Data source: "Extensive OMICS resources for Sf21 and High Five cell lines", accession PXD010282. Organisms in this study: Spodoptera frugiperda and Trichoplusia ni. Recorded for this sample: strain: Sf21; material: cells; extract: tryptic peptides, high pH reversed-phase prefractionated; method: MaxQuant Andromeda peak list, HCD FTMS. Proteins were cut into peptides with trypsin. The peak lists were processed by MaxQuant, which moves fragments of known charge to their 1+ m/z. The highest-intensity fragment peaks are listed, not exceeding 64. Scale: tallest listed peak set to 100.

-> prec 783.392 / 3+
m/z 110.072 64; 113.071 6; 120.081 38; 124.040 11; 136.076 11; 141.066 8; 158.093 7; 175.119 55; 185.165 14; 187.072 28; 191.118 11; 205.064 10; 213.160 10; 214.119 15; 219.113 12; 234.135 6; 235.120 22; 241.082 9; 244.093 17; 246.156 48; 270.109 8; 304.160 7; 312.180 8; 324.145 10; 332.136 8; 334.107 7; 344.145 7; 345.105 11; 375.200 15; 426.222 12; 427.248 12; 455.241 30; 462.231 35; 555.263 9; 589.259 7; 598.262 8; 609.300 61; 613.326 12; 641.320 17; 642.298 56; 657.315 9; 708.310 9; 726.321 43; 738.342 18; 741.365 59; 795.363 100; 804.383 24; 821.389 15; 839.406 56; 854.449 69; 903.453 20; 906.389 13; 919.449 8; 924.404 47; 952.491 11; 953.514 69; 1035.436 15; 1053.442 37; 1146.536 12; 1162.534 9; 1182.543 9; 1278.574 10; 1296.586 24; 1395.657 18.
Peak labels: immonium H at 110.072 | immonium F at 120.081 | y1-NH3 at 158.093 | y1 at 175.119 | internal VL-CO at 185.165 | internal VL at 213.160 | internal NV at 214.119 | b2 at 235.120 | internal EN at 244.093 | y2 at 312.180 | b3-H2O at 332.136 | internal IDD at 344.145 | internal DDN at 345.105 | y3 at 426.222 | y4 at 555.263 | internal PDTFQ at 589.259 | b5 at 598.262 | y5 at 642.298 | b6-H2O at 708.310 | b6 at 726.321 | y6 at 741.365 | b7-H2O at 821.389 | b7 at 839.406 | y7 at 854.449 | b8 at 952.491 | y8 at 953.514 | b10 at 1182.543 | b11-H2O at 1278.574 | b11 at 1296.586 | b12 at 1395.657
Rank 1: HPDTFQIIDDNVVLVSENHR
Confidence: very strong
Modifications: none
Elemental formula: C102H158N30O34
Calculated mass: 2347.1557 Da
Observed mass: 2347.154 Da
Order not fixed by the main ion series: H1-P2, D3-F5